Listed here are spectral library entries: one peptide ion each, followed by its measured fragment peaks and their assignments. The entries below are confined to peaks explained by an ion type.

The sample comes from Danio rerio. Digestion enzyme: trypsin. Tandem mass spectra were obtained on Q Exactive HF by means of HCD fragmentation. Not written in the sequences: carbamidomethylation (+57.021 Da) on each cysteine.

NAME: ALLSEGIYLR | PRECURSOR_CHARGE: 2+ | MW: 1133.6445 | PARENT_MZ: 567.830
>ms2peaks
157.133 = 52 (a2)
175.119 = 12 (y1)
183.112 = 11 (int(LS-H2O))
185.128 = 50 (b2)
201.123 = 13 (int(LS))
621.372 = 40 (y5)
750.410 = 31 (y6)
837.445 = 100 (y7)
950.531 = 61 (y8)
//
How sure: almost certain, 99%